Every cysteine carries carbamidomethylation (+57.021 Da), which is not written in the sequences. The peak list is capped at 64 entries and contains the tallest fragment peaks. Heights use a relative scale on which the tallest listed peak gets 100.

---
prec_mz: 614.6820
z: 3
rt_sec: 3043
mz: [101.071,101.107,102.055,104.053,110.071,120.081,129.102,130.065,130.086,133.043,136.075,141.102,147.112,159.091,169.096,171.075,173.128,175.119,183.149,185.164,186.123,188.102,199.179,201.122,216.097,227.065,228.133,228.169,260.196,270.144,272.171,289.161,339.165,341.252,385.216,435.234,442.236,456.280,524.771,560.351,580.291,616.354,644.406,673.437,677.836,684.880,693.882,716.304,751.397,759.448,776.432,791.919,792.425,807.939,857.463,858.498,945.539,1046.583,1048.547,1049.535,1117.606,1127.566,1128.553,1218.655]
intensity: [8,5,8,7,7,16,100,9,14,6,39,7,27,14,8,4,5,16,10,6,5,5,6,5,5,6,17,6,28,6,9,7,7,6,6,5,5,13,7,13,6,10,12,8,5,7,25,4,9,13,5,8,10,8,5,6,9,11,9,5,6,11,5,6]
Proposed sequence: KVIDPATATSVDLRDIK
Match probability: 99%
Alternative assignments: none in contention
Elemental formula: C80H140N22O27; Calculated monoisotopic mass: 1841.0258 Da; Precursor mass error: -0.9 ppm; Cleavages seen: 13 of 16; From protein: T-complex protein 1 subunit delta (CCT4, P50991); Organism: Homo sapiens; Precursor neutral mass: 1841.024 Da; Order not fixed by the main ion series: P5-A6, L13-D15
Interpreted peaks: a1 = 101.107, y1-18 = 129.102, y1-17 = 130.086, y1 = 147.112, b2 = 228.169, y2 = 260.196, int. PAT = 270.144, b3 = 341.252, int. DLR = 385.216, b4 = 456.280, y5 = 644.406, y13-18^2 = 684.880, y13^2 = 693.882, y14^2 = 751.397, y6 = 759.448, b15^2 = 791.919, b15^2+i = 792.425, y15^2 = 807.939, y16^2 = 857.463, y7 = 858.498, y8 = 945.539, y9 = 1046.583, y10 = 1117.606, y11 = 1218.655

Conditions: Organism: Homo sapiens. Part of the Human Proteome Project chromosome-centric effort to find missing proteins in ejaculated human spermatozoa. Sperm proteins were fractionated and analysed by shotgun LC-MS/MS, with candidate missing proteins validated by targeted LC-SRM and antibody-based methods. Recorded for this sample: material: ejaculated spermatozoa. The fragmentation method was HCD.